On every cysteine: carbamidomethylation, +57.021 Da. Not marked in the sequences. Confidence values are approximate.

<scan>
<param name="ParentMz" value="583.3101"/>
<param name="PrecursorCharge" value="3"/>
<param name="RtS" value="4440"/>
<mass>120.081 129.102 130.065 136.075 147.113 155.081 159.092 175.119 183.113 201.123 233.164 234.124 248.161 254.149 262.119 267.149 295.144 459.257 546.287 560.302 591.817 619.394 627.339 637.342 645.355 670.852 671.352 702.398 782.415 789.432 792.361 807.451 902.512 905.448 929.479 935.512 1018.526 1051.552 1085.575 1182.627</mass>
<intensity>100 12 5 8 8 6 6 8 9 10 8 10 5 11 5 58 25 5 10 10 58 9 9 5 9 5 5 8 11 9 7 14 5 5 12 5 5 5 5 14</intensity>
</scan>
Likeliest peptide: FFISAPGVFHVGVNEK
Chance of being right: 99%
Modified residues: none | Calculated mass: 1746.9093 Da | Precursor error: -0.5 ppm | Bond coverage: 10 of 15 | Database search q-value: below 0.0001 | Source protein: Complement C4B (Chido/Rodgers blood group) (LOC127366977, A0A8C4ES51) | Species: Dicentrarchus labrax
Ion assignments:
120.08,imm(F)
129.10,y1-H2O
147.11,y1
155.08,int(PG)
183.11,int(IS-H2O)
201.12,int(IS)
254.15,int(PGV)
267.15,a2
295.14,b2
546.29,y5
591.82,y11++
627.34,y12++
637.34,int(PGVFHV)
645.36,y6
670.85,y13++
671.35,y13++ iso1
782.42,y7
929.48,y8
1085.58,y10
1182.63,y11

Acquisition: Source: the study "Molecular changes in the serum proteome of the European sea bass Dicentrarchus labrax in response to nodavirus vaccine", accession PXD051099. The specimen is from Dicentrarchus labrax. Experimental condition: material: blood serum. Protease: trypsin. The spectra were recorded on Orbitrap Exploris 480.